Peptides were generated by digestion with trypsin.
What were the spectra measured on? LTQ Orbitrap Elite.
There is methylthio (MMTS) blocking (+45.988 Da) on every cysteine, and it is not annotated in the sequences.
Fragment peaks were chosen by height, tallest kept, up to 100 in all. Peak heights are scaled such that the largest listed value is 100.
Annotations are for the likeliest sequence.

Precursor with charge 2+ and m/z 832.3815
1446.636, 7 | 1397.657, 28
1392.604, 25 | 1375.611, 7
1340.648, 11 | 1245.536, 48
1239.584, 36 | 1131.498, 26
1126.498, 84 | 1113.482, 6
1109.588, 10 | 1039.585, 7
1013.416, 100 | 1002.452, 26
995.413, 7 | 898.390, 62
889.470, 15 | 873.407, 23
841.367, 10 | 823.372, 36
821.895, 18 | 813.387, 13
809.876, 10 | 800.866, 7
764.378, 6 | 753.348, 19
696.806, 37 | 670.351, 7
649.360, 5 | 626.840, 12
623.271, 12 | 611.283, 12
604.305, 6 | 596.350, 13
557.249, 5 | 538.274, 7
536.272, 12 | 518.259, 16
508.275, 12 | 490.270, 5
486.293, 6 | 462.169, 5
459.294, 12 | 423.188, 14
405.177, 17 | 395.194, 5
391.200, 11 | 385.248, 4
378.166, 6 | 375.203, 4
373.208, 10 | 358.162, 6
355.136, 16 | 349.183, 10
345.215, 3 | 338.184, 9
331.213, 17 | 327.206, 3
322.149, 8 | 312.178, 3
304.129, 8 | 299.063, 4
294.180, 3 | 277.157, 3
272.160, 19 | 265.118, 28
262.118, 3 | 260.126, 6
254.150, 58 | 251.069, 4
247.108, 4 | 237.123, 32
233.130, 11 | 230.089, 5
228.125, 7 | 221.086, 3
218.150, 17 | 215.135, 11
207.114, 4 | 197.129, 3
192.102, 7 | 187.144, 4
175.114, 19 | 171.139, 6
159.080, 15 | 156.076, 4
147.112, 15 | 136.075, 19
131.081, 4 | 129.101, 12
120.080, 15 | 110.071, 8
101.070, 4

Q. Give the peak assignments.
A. 147.112: y(1) +K, 218.150: y(2) +A, 459.294: y(4) +QL, 596.350: y(5) +H, 873.407: y(7) +CQ, 1002.452: y(8) +E, 1131.498: y(9) +E, 1245.536: y(10) +N, 623.271: y(10)²⁺, 1392.604: y(11) +F, 696.806: y(11)²⁺, 753.348: y(12)²⁺ +L, 272.160: b(3) +GTL, 129.101: y(1)-H2O, 1113.482: y(9)-H2O, 557.249: y(9)-H2O²⁺, 254.150: b(3)-H2O, 131.081: a(2), 823.372: precursor-H2O²⁺, 375.203: int. LFN, 101.070: immonium Q, 110.071: immonium H, 120.080: immonium F

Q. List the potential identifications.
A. GTLFNEECQHQLAK [99%]

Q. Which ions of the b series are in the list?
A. b3.